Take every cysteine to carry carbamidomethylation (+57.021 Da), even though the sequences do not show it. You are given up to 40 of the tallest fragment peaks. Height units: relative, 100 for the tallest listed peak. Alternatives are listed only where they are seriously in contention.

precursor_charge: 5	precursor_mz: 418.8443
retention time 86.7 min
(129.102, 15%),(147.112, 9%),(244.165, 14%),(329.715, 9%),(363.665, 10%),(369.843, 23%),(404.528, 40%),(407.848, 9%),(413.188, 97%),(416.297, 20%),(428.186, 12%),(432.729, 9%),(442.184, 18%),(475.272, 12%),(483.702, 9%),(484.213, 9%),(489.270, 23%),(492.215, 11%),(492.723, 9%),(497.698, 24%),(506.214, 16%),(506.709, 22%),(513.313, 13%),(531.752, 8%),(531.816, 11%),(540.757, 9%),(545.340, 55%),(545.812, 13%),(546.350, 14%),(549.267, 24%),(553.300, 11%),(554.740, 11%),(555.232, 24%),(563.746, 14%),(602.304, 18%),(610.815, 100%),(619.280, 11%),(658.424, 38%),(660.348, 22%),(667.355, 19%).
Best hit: ISSRVRFMLQDVIELRK
How sure: 90%
Lower-ranked matches: none found
Elemental formula: C92H160N28O25S
Monoisotopic mass: 2089.1830 Da
Matched intensity: 24%
Organism: Trichoplusia ni
Stretches of unproven order: I1-M8, Q10-D11, L15-R16
Assignments: 147.112 y1, 416.297 y3, 545.340 y4, 658.424 y5, 329.715 y5++, 489.270 b8++, 545.812 b9++, 667.355 b11++, 129.102 y1-H2O

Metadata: The specimen is from Trichoplusia ni. Sample conditions: strain: High Five cells; material: purified recombinant human UBR4/KCMF1/CALM1 complex with copurified insect proteins; extract: HisTrap affinity and size-exclusion purification. Enzyme: trypsin. MS2 spectra: HCD, acquired on Orbitrap Exploris 480.